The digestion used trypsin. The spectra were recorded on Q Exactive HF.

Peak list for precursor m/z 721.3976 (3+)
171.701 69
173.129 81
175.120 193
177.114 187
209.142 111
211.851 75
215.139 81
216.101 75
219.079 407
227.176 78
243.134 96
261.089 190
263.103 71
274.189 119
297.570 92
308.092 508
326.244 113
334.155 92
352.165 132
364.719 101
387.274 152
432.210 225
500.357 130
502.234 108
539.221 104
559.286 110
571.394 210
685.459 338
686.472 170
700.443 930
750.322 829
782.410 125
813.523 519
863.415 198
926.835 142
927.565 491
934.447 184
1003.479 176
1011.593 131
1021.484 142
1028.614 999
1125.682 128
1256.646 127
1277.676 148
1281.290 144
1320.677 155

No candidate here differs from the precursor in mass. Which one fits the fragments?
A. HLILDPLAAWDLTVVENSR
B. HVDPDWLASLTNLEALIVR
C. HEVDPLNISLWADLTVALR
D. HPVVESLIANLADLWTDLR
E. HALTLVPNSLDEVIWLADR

Option B. Compare the matched b and y ions: 1 for A, 15 for B, 1 for C, 1 for D and 1 for E.

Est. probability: 99%
Marked peaks: 175.120 -> y1; 274.189 -> y2; 387.274 -> y3; 500.357 -> y4; 571.394 -> y5; 700.443 -> y6; 813.523 -> y7; 927.565 -> y8; 1028.614 -> y9; 352.165 -> b3; 750.322 -> b6; 863.415 -> b7; 432.210 -> b7 2+; 934.447 -> b8; 1021.484 -> b9; 1011.593 -> y9-NH3; 334.155 -> b3-H2O; 1003.479 -> b9-H2O; 502.234 -> b9-H2O 2+; 209.142 -> a2; 215.139 -> int. LT; 216.101 -> int. TN; 227.176 -> int. LI; 243.134 -> int. LE; 326.244 -> int. LIV